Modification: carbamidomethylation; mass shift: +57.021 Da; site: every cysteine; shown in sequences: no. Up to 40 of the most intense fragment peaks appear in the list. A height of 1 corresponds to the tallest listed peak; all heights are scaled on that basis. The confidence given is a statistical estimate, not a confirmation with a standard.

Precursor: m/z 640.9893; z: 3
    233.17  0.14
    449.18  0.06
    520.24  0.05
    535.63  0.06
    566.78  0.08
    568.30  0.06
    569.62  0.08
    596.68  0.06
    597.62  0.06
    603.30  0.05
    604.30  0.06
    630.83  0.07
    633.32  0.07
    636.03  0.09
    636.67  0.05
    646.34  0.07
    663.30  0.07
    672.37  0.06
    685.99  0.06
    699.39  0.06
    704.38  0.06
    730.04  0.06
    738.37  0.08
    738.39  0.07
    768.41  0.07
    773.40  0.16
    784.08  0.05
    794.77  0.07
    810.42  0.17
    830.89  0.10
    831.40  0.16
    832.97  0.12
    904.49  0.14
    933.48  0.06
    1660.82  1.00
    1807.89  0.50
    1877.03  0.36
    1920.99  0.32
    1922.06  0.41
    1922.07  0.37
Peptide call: IFDADVKPSGDSALSVDGK
Assignment confidence: 0.45
Measured neutral mass: 1919.946 Da
Ions assigned:
    233.17  0.14 (a2)
    449.18  0.06 (unknown)
    520.24  0.05 (unknown)
    535.63  0.06 (unknown)
    566.78  0.08 (y12 2+)
    568.30  0.06 (unknown)
    569.62  0.08 (unknown)
    596.68  0.06 (unknown)
    597.62  0.06 (unknown)
    603.30  0.05 (y18 3+)
    604.30  0.06 (unknown)
    630.83  0.07 (y13 2+)
    633.32  0.07 (unknown)
    636.03  0.09 (unknown)
    636.67  0.05 (unknown)
    646.34  0.07 (unknown)
    663.30  0.07 (unknown)
    672.37  0.06 (y7-NH3)
    685.99  0.06 (unknown)
    699.39  0.06 (unknown)
    704.38  0.06 (unknown)
    730.04  0.06 (unknown)
    738.37  0.08 (unknown)
    738.39  0.07 (unknown)
    768.41  0.07 (unknown)
    773.40  0.16 (y16 2+)
    784.08  0.05 (unknown)
    794.77  0.07 (unknown)
    810.42  0.17 (unknown)
    830.89  0.10 (unknown)
    831.40  0.16 (unknown)
    832.97  0.12 (unknown)
    904.49  0.14 (unknown)
    933.48  0.06 (unknown)
    1660.82  1.00 (y17)
    1807.89  0.50 (y18)
    1877.03  0.36 (unknown)
    1920.99  0.32 (unknown)
    1922.06  0.41 (unknown)
    1922.07  0.37 (unknown)

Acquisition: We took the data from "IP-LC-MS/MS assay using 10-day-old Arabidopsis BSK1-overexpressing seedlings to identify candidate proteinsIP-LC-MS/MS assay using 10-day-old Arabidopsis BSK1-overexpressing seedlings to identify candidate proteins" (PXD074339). In terms of species, the sample is from Arabidopsis thaliana. Protein cleavage by trypsin. How were the spectra acquired? On timsTOF Pro, using CID.